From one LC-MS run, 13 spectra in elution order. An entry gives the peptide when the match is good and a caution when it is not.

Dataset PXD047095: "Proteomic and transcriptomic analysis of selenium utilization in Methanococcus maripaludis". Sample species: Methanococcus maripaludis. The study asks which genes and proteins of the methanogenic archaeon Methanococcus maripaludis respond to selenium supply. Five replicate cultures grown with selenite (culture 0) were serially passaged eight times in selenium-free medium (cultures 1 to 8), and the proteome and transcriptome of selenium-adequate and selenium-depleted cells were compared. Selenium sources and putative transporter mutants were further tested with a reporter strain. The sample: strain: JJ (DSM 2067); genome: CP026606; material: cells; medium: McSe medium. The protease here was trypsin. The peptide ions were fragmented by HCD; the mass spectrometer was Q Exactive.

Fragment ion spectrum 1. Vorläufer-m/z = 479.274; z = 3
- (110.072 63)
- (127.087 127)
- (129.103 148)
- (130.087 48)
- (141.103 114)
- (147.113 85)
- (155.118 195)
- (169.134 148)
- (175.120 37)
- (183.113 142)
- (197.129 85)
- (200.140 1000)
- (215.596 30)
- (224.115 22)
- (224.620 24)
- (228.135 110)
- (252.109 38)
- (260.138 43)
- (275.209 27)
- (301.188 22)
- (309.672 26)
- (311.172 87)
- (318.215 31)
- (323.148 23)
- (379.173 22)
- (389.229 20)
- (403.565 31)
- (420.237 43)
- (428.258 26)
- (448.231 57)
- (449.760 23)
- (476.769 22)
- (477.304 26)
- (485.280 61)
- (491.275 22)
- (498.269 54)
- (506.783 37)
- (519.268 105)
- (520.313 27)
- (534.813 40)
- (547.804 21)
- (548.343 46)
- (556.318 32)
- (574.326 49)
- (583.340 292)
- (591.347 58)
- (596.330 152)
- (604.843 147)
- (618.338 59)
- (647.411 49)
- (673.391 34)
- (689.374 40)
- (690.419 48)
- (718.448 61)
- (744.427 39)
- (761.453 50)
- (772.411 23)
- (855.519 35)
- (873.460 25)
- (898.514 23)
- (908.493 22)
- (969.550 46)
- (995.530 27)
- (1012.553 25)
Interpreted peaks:
y1: 147.11
y2: 318.22
y4: 520.31
y5: 591.35
y6: 690.42
y7: 761.45
y8: 898.51
y8(2+): 449.76
y9: 1012.55
y9(2+): 506.78
y10(2+): 556.32
y11(2+): 604.84
y11(3+): 403.57
b2: 228.14
y1-H2O: 129.10
y1-NH3: 130.09
y2-NH3: 301.19
y5-NH3: 574.33
y6-NH3: 673.39
y7-NH3: 744.43
y9-NH3: 995.53
y9-NH3(2+): 498.27
y10-NH3(2+): 547.80
y11-NH3(2+): 596.33
a2: 200.14
internal-PV-CO: 169.13
internal-PV: 197.13
internal-NH-CO: 224.12
internal-NH: 252.11
internal-PVN: 311.17
internal-NHA: 323.15
internal-PVNH: 448.23
internal-PVNHA: 519.27
internal-PVNHAV: 618.34
immonium H: 110.07
Rank 1: NIPVNHAVATTK[+43.0058]K - 85%

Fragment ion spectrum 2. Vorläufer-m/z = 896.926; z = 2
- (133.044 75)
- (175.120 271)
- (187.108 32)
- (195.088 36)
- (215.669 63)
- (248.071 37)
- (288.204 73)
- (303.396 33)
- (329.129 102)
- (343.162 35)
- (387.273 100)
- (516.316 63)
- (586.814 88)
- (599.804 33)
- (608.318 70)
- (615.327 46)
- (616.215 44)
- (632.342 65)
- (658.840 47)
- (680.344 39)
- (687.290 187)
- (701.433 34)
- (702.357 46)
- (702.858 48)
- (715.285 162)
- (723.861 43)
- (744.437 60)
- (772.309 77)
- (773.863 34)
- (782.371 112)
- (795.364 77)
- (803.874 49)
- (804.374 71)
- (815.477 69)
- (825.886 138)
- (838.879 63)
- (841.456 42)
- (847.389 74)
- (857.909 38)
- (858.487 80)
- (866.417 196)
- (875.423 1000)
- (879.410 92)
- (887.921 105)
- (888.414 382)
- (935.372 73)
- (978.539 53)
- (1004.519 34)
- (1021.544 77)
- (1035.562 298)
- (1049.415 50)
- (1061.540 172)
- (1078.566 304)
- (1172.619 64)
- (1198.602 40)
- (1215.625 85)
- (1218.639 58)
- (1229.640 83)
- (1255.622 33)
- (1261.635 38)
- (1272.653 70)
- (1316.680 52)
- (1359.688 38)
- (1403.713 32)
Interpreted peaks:
y1: 175.12
y2: 288.20
y3: 387.27
y4: 516.32
y6: 744.44
y7: 858.49
y8: 1021.54
y9: 1078.57
y10: 1215.63
y10(2+): 608.32
y11: 1272.65
y12: 1359.69
y12(2+): 680.34
y13(2+): 723.86
y14(2+): 803.87
y15(2+): 847.39
b2: 187.11
b7: 715.29
b8: 772.31
b9: 935.37
b10: 1049.42
y7-NH3: 841.46
y8-NH3: 1004.52
y9-NH3: 1061.54
y10-NH3: 1198.60
y10-NH3(2+): 599.80
y11-NH3: 1255.62
y14-NH3(2+): 795.36
y15-NH3(2+): 838.88
b3-H2O: 329.13
a7: 687.29
p-H2O(2+): 887.92
p-NH3(2+): 888.41
internal-GH: 195.09
internal-SC[+57.0215]: 248.07
immonium C(cam): 133.04
y14(2+) M+1: 804.37
Rank 1: VSC[+57.0215]SSGHGYNGK[+43.0058]EVIR - 90%

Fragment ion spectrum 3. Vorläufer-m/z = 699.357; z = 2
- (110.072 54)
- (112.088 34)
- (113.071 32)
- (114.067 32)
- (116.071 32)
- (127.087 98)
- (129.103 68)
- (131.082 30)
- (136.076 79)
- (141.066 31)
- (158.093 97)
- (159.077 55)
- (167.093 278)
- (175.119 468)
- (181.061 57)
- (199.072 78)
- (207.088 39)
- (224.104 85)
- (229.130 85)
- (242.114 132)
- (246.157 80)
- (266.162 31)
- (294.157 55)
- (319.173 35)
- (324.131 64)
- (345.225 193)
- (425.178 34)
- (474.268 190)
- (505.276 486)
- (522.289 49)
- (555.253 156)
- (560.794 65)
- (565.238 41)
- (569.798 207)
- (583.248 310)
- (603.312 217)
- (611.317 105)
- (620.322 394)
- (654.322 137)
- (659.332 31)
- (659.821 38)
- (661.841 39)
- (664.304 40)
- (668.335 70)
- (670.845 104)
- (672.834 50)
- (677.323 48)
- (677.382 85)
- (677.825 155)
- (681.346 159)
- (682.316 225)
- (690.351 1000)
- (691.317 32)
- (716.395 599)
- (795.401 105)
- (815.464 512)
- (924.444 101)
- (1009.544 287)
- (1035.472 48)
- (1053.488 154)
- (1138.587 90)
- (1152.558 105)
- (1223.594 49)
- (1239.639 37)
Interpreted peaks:
y1: 175.12
y2: 246.16
y3: 345.23
y4: 474.27
y5: 603.31
y6: 716.40
y7: 815.46
y8: 1009.54
y8(2+): 505.28
y9: 1138.59
y9(2+): 569.80
y10: 1239.64
y10(2+): 620.32
y11(2+): 670.85
b2: 159.08
b5: 583.25
b6: 682.32
b7: 795.40
b8: 924.44
b9: 1053.49
b10: 1152.56
b11: 1223.59
y1-NH3: 158.09
y2-NH3: 229.13
y9-H2O(2+): 560.79
y10-H2O(2+): 611.32
y11-H2O(2+): 661.84
b2-H2O: 141.07
b3-H2O: 242.11
b5-H2O: 565.24
b6-H2O: 664.30
b9-H2O: 1035.47
a2: 131.08
a5: 555.25
a6: 654.32
p-H2O(2+): 690.35
internal-H[+57.0215]V-CO: 266.16
internal-H[+57.0215]V: 294.16
internal-EH[+57.0215]: 324.13
internal-TEH[+57.0215]: 425.18
immonium H: 110.07
immonium R-NH3: 112.09
Rank 1: GTTEH[+57.0215]VIEEVAR - 75%

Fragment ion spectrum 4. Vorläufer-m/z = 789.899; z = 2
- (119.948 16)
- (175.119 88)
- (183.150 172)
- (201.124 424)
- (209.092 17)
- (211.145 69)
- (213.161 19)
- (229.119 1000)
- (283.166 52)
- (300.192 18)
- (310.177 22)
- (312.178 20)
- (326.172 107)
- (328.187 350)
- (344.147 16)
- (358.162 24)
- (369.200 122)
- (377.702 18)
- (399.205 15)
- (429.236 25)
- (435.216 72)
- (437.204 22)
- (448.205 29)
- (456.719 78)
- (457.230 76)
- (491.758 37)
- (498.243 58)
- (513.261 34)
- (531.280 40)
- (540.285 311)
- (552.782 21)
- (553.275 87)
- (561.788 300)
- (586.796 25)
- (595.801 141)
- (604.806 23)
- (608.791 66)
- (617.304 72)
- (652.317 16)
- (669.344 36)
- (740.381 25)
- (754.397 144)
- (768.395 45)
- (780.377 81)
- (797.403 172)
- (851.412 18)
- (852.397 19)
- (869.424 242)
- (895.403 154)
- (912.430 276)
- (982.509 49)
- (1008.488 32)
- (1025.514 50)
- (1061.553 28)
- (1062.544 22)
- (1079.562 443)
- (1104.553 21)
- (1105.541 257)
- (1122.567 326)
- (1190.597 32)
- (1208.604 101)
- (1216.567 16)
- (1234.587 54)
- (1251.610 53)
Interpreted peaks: no assignments
Rank 1: unassigned

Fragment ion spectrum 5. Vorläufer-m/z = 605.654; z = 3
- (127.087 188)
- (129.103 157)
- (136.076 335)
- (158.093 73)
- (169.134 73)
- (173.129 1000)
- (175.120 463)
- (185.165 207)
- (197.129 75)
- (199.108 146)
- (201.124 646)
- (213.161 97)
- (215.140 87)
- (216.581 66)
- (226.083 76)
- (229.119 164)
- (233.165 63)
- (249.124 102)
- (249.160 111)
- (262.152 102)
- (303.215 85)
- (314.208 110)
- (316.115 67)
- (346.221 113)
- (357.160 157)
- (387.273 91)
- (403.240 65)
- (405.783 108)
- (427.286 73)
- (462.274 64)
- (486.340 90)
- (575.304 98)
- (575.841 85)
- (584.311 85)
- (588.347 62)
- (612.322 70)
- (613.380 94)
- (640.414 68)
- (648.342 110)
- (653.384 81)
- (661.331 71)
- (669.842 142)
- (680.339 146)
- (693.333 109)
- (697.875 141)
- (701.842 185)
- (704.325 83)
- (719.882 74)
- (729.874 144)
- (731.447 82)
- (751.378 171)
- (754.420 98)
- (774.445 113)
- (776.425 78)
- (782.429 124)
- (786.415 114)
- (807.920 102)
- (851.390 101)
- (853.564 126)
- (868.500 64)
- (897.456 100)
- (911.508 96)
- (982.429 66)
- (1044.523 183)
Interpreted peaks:
y1: 175.12
y2: 346.22
y4: 588.35
y6: 774.45
y7: 911.51
y12(2+): 701.84
y13(2+): 751.38
y14(2+): 807.92
b2: 201.12
b3: 314.21
y1-NH3: 158.09
y12-CH4SO(2+): 669.84
y12-NH3(2+): 693.33
a2: 173.13
Rank 1: TVIVGM[+15.9949]DTAHSVLEK[+43.0058]R - 80%

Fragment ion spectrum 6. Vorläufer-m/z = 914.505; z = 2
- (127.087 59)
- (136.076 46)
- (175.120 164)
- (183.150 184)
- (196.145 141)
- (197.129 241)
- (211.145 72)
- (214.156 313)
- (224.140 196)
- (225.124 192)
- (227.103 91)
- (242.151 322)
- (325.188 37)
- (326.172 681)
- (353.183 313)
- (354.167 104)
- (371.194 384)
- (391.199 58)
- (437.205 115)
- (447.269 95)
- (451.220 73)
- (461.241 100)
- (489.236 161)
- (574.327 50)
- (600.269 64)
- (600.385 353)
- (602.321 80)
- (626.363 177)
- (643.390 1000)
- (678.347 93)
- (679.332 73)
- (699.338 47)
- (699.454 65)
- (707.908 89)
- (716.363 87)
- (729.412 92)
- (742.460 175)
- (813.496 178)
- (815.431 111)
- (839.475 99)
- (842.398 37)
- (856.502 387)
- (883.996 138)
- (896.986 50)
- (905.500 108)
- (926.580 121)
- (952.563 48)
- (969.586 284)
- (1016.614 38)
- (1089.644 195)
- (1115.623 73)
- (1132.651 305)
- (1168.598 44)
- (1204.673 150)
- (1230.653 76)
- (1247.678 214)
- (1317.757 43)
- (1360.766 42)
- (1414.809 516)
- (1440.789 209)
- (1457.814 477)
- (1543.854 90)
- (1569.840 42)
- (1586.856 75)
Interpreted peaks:
y1: 175.12
y3: 447.27
y5: 643.39
y6: 742.46
y7: 856.50
y8: 969.59
y9: 1132.65
y10: 1247.68
y11: 1360.77
y12: 1457.81
y12(2+): 729.41
y13: 1586.86
b2: 242.15
b3: 371.19
y5-NH3: 626.36
y7-NH3: 839.48
y8-NH3: 952.56
y9-NH3: 1115.62
y10-NH3: 1230.65
y12-NH3: 1440.79
y13-NH3: 1569.84
b2-H2O: 224.14
b2-NH3: 225.12
b3-H2O: 353.18
b3-NH3: 354.17
b4-NH3: 451.22
b6-H2O: 678.35
b6-NH3: 679.33
b7-NH3: 842.40
b10-NH3: 1168.60
a2: 214.16
p-H2O(2+): 905.50
internal-PL-CO: 183.15
internal-VP: 197.13
internal-PL: 211.15
internal-EP: 227.10
internal-PLD: 326.17
internal-YLN: 391.20
internal-PLDY: 489.24
internal-PLDYL: 602.32
internal-PLDYLN: 716.36
immonium Y: 136.08
Rank 1: QLEPLDYLNVPVTK[+43.0058]R - 85%

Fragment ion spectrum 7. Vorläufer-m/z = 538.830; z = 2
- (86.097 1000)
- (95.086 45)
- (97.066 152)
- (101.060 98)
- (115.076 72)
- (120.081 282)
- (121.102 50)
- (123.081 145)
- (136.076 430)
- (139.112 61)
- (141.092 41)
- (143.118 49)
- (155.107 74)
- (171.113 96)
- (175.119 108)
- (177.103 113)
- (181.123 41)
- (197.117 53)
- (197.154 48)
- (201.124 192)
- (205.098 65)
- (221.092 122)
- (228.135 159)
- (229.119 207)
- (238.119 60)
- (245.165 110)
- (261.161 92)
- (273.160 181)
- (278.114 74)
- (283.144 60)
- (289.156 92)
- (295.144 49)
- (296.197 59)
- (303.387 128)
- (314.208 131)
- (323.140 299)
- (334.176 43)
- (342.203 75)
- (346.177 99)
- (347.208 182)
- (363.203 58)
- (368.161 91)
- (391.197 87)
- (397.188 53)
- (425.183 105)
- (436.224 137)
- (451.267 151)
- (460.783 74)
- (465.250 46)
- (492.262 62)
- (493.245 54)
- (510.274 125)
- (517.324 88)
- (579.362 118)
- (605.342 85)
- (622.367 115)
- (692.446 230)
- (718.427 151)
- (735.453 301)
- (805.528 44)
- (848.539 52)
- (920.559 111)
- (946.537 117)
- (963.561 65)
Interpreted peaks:
y1: 175.12
y3: 451.27
y4: 622.37
y5: 735.45
y6: 848.54
y7: 963.56
b2: 229.12
b3: 342.20
y4-NH3: 605.34
y5-NH3: 718.43
y7-NH3: 946.54
a2: 201.12
a3: 314.21
immonium L/I: 86.10
immonium Y: 136.08
Rank 1: LDILK[+43.0058]YLR - 45% or LDILK[+43.0058]YIR - 45%

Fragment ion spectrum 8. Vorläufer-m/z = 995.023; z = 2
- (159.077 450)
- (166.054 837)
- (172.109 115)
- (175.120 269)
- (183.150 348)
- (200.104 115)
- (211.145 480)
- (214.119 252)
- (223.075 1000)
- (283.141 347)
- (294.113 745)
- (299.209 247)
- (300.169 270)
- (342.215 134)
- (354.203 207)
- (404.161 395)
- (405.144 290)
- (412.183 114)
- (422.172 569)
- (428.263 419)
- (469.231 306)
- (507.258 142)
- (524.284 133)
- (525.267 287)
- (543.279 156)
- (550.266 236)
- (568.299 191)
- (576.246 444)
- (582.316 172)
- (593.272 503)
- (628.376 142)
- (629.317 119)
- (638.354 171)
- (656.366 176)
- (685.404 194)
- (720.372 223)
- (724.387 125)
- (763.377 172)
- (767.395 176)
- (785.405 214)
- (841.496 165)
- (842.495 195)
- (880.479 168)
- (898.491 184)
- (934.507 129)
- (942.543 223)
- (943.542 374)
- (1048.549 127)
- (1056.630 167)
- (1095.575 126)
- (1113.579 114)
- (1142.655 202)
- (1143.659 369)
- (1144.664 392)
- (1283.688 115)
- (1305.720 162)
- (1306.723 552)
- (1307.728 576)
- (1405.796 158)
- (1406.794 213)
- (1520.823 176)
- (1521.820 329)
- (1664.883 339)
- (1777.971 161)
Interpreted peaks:
y1: 166.05
y2: 223.08
y3: 294.11
y4: 422.17
y5: 593.27
y7: 763.38
b3: 214.12
b6: 543.28
b7: 656.37
b8: 785.41
b9: 898.49
b11: 1113.58
b13: 1283.69
y2-CH4SO: 159.08
y4-H2O: 404.16
y4-NH3: 405.14
y5-NH3: 576.25
b6-H2O: 525.27
b7-H2O: 638.35
b8-H2O: 767.40
b9-H2O: 880.48
b11-H2O: 1095.58
internal-GIK[+43.0058]: 342.22
Rank 1: GVGLSEIELNTLGIK[+43.0058]QAGM[+15.9949] - 90%

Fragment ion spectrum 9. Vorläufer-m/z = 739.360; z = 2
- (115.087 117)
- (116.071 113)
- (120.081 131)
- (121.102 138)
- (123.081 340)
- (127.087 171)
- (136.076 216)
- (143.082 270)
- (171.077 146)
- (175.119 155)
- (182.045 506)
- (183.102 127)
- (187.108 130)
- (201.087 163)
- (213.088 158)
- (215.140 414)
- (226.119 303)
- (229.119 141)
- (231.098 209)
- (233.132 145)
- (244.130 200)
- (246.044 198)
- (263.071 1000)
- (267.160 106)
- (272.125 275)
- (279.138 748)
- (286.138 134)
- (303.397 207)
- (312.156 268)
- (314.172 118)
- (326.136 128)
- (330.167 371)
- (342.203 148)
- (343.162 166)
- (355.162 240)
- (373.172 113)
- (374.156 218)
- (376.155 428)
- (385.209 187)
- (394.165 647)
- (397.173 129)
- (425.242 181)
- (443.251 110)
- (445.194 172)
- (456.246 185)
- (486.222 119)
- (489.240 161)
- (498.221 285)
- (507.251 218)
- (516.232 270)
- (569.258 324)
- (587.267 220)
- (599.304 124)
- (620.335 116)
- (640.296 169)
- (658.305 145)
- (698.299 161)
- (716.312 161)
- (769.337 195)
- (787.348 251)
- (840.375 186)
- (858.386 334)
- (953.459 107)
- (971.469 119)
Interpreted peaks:
y2: 279.14
y3: 394.17
y4: 507.25
y5: 620.34
b2: 143.08
b3: 244.13
b4: 373.17
b5: 516.23
b6: 587.27
b7: 658.31
b8: 787.35
b9: 858.39
b10: 971.47
y2-CH4SO: 215.14
y3-CH4SO: 330.17
y3-H2O: 376.16
y4-CH4SO: 443.25
y4-H2O: 489.24
b3-H2O: 226.12
b4-H2O: 355.16
b5-H2O: 498.22
b6-H2O: 569.26
b7-H2O: 640.30
b8-H2O: 769.34
b9-H2O: 840.38
b10-H2O: 953.46
a2: 115.09
internal-AE: 201.09
internal-TE-H2O: 213.09
internal-ID: 229.12
internal-TE: 231.10
internal-DM[+15.9949]: 263.07
internal-AAE: 272.13
internal-E[+14.0157]AA: 286.14
internal-EAL: 314.17
internal-LID: 342.20
internal-AAEA: 343.16
internal-TEE[+14.0157]: 374.16
internal-AEAL: 385.21
internal-ATEE[+14.0157]: 445.19
Rank 1: AATEE[+14.0157]AAEALIDM[+15.9949]L - 90%

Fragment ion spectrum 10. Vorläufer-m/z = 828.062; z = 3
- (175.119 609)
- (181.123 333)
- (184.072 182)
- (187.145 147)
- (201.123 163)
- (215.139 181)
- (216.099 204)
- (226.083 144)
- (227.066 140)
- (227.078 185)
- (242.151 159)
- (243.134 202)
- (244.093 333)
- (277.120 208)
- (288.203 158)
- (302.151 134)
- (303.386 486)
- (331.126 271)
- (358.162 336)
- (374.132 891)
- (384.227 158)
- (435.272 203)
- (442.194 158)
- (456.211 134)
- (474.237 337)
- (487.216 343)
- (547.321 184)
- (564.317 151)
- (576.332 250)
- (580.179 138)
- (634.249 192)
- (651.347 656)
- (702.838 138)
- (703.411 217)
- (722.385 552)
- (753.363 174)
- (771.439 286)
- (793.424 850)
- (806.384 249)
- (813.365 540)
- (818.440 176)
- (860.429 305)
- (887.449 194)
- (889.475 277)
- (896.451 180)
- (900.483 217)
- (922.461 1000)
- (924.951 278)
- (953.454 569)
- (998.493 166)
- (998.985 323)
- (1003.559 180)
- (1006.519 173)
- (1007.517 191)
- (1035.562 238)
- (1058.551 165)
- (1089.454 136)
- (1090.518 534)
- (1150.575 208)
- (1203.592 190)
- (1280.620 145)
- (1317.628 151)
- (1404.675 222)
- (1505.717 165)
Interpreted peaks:
y1: 175.12
y2: 288.20
y3: 435.27
y4: 564.32
y5: 651.35
y6: 722.39
y7: 793.42
y8: 922.46
y10: 1150.58
b5: 634.25
internal-IED: 358.16
internal-NGVI: 384.23
Rank 1: FDDQQPSNGVIEDIEAASEFLR with an M+2 precursor - 85% or FDDQQPSN[+0.9840]GVIEDIEAASEFLR with an M+1 precursor - 15%

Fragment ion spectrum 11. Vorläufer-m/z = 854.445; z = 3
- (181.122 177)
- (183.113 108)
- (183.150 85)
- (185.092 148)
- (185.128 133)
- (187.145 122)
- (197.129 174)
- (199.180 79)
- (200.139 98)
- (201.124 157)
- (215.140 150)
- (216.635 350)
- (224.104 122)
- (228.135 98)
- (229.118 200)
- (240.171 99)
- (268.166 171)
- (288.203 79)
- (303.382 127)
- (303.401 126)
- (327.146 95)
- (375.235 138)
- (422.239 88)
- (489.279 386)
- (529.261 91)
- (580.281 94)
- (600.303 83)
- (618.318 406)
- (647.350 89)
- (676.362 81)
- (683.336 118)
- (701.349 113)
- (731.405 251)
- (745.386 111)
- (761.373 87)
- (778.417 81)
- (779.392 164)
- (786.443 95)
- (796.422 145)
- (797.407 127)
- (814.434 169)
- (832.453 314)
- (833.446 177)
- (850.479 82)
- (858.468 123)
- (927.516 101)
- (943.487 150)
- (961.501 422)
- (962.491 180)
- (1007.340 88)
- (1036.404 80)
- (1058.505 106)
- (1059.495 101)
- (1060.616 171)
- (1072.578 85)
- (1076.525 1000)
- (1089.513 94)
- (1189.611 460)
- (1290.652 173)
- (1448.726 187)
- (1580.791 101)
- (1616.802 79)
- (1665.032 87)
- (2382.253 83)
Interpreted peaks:
y2: 288.20
y3: 375.24
y4: 489.28
y5: 618.32
y6: 731.41
y7: 832.45
y8: 961.50
y9: 1076.53
y10: 1189.61
y11: 1290.65
y13: 1448.73
b2: 229.12
b4: 529.26
b5: 600.30
b6: 701.35
b7: 814.43
b8: 927.52
y8-H2O: 943.49
y9-H2O: 1058.51
y9-NH3: 1059.50
y14-H2O: 1616.80
b6-H2O: 683.34
b7-H2O: 796.42
b7-NH3: 797.41
a2: 201.12
internal-TI-CO: 187.15
internal-TI-H2O: 197.13
internal-TI: 215.14
Rank 1: LDEK[+43.0058]ATIIWGTTIDETLENSLR - 90%

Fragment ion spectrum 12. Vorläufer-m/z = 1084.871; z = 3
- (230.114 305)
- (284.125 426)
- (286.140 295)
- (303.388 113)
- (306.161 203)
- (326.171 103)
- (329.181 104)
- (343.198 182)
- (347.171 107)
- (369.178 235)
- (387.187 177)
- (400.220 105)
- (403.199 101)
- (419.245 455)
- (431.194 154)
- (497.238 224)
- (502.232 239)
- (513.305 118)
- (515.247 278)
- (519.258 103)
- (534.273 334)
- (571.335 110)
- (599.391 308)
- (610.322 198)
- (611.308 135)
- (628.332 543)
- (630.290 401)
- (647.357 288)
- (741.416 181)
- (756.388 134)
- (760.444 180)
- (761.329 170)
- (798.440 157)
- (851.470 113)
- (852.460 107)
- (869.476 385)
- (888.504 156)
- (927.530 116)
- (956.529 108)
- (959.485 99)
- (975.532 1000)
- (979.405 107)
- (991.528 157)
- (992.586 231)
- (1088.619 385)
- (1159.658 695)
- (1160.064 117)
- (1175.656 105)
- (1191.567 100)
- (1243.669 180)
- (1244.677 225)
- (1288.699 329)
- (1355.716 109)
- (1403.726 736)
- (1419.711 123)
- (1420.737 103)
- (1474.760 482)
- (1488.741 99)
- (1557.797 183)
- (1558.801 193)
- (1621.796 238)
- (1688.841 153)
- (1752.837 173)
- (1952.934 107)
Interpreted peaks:
y2: 306.16
y3: 419.25
y4: 534.27
y5: 647.36
y6: 760.44
y7: 888.50
y8: 975.53
y9: 1088.62
y10: 1159.66
y11: 1288.70
y12: 1403.73
y13: 1474.76
y14: 1621.80
y15: 1752.84
y21(2+): 1191.57
b3: 286.14
b4: 387.19
b5: 515.25
b6: 628.33
b7: 741.42
b8: 798.44
b9: 869.48
y14-CH4SO: 1557.80
y15-CH4SO: 1688.84
b4-H2O: 369.18
b5-H2O: 497.24
b6-H2O: 610.32
b6-NH3: 611.31
b9-H2O: 851.47
internal-TQ: 230.11
internal-PAD: 284.13
internal-VTQ: 329.18
internal-TQI: 343.20
internal-FAQ: 347.17
internal-AVTQ: 400.22
internal-PADF: 431.19
internal-PADFA: 502.23
internal-PADFAQ: 630.29
y14-CH4SO M+1: 1558.80
Rank 1: DAVTQILGAPADFAQMM[+15.9949]ADEAISQILDLMR with an M+2 precursor - 90% or DAVTQILGAPADFAQM[+15.9949]MADEAISQILDLMR with an M+2 precursor - 10%

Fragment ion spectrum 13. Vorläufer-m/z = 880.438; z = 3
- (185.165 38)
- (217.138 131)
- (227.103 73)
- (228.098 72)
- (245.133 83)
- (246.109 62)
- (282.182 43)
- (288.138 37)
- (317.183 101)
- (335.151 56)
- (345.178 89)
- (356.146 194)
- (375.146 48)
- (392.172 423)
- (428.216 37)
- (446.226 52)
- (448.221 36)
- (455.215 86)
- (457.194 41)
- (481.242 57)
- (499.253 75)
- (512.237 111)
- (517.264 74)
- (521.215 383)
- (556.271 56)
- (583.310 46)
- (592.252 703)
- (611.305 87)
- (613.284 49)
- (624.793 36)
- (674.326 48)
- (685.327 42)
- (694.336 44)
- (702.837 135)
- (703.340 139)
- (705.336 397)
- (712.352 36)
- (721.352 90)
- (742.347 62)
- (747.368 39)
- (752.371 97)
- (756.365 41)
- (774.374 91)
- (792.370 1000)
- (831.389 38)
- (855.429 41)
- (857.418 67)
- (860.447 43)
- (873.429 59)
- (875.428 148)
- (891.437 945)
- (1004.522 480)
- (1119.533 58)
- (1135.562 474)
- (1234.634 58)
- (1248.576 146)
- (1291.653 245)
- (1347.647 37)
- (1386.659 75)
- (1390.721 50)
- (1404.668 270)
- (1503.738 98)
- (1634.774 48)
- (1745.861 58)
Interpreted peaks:
y2: 335.15
y3: 392.17
y4: 521.22
y5: 592.25
y6: 705.34
y7: 792.37
y8: 891.44
y9: 1004.52
y10: 1135.56
y11: 1234.63
y12: 1291.65
y13: 1390.72
y16: 1745.86
y16(2+): 873.43
b3: 246.11
b4: 345.18
b5: 446.23
b6: 517.26
b8: 721.35
b12: 1119.53
b13: 1248.58
b14: 1347.65
b15: 1404.67
b16: 1503.74
b17: 1634.77
y3-NH3: 375.15
b3-H2O: 228.10
b5-H2O: 428.22
b6-H2O: 499.25
b7-H2O: 556.27
b8-H2O: 703.34
b9-H2O: 774.37
b10-H2O: 875.43
b15-H2O: 1386.66
a4: 317.18
internal-MI-CO: 217.14
internal-PE: 227.10
internal-MI: 245.13
internal-GVM: 288.14
internal-PEE: 356.15
internal-PEEV: 455.22
internal-TPEE: 457.19
internal-PEEVG: 512.24
internal-PEEVGV: 611.31
Rank 1: STGVTAGFATPEEVGVMIVSLAEGC[+57.0215]R with an M+1 precursor - 99%